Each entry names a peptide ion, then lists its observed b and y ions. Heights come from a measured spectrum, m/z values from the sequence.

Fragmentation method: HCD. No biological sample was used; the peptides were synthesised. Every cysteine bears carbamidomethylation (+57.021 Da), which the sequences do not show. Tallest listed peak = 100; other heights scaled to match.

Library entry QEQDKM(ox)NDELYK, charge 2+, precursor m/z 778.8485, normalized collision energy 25
147.113 32 y1
258.108 12 b2
310.176 100 y2
423.260 40 y3
501.194 19 b4
552.303 75 y4
567.722 12 b9^2
624.264 51 b10^2
650.298 77 y10^2
705.796 55 b11^2
714.819 44 y11^2
781.373 15 y6
928.408 20 y7
1005.394 44 b8
1056.503 60 y8
1134.437 13 b9
1171.530 31 y9
1247.521 39 b10

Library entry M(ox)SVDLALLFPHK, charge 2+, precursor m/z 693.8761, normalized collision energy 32
147.113 6 y1
235.075 38 b2
284.172 20 y2
334.143 27 b3
381.224 100 y3
449.170 22 b4
528.293 29 y4
562.254 5 b5
633.291 6 b6
641.377 21 y5
746.375 6 b7
754.461 29 y6
825.498 45 y7
859.459 4 b8
938.582 21 y8
1053.609 49 y9
1152.678 20 y10
1239.710 7 y11

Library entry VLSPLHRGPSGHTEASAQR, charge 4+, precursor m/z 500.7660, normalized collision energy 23
175.119 1 y1
213.160 10 b2
300.192 3 b3
381.691 1 y7^2
447.246 1 b13^3
450.220 1 y8^2
451.892 1 y13^3
461.247 1 y4
490.260 1 b14^3
497.578 1 y14^3
532.284 3 y5
535.273 2 y15^3
566.629 1 b17^3
567.624 24 y16^3
596.635 100 y17^3
599.284 1 y12^2
619.841 1 b12^2
634.329 17 y18^3
661.326 1 y6
677.335 1 y13^2
745.864 1 y14^2
762.374 1 y7
802.406 1 y15^2
850.932 1 y16^2

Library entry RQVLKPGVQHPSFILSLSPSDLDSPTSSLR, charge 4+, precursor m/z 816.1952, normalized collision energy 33
175.119 19 y1
288.203 5 y2
330.687 13 y6^2
374.203 5 y7^2
375.235 9 y3
384.235 4 b3
443.258 15 b12^3
462.267 10 y4
488.259 4 y9^2
492.281 27 b13^3
497.319 13 b4
529.975 25 b14^3
563.315 11 y5
567.670 10 b15^3
572.341 43 b10^2
596.681 20 b16^3
625.414 29 b5
637.815 70 y12^2
660.367 80 y6
663.386 15 b18^3
664.383 18 b12^2
681.331 16 y13^2
737.917 80 b13^2
747.400 100 y7
794.460 82 b14^2
851.002 47 b15^2
862.427 94 y8
894.518 45 b16^2
951.060 18 b17^2
975.511 31 y9
994.576 42 b18^2
1006.616 6 b9
1090.537 25 y10
1143.675 15 b10
1144.131 6 b21^2
1177.570 28 y11
1274.622 86 y12
1361.654 21 y13

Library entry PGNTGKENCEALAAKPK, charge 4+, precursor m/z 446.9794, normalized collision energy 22
147.113 3 y1
155.081 9 b2
222.152 3 y4^2
244.166 10 y2
257.671 24 y5^2
269.124 6 b3
314.213 19 y6^2
349.732 6 y7^2
370.172 5 b4
372.261 8 y3
399.691 7 b8^2
443.298 45 y4
479.706 20 b9^2
514.335 92 y5
544.227 41 b10^2
563.286 18 y16^3
579.746 100 b11^2
627.419 34 y6
636.288 21 b12^2
698.456 11 y7

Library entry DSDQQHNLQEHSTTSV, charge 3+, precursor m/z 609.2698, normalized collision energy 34
118.086 100 y1
203.066 23 b2
205.118 79 y2
318.093 5 b3
446.152 7 b4
494.246 8 y5
666.782 21 b11^2
710.298 21 b12^2
760.822 6 b13^2
811.346 6 b14^2
825.312 13 b7
938.396 8 b8
1066.455 10 b9
1195.497 8 b10

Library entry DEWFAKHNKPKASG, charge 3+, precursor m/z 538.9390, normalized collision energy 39
163.071 34 y2
234.108 5 y3
245.077 51 b2
362.203 20 y4
419.730 47 y8^2
431.156 15 b3
459.256 100 y5
483.778 23 y9^2
519.296 47 y10^2
587.351 28 y6
592.830 76 y11^2
685.870 34 y12^2
701.394 33 y7
838.453 44 y8
966.548 9 y9
1037.585 10 y10

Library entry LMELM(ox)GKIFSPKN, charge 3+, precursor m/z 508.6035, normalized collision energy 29
133.061 34 y1
245.132 39 b2
358.208 45 y3
445.241 38 y4
519.276 24 y9^2
575.818 33 y10^2
592.309 19 y5
640.339 100 y11^2
705.860 58 y12^2
890.509 16 y8

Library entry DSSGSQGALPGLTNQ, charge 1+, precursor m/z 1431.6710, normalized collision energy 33
147.076 3 y1
203.066 1 b2
261.119 5 y2
347.120 1 b4
362.167 7 y3
434.152 1 b5
475.251 2 y4
532.273 1 y5
562.210 1 b6
619.232 2 b7
629.325 100 y6
690.269 6 b8
742.409 10 y7
803.353 3 b9
870.468 1 y9
900.406 1 b10
957.427 1 b11
1070.511 1 b12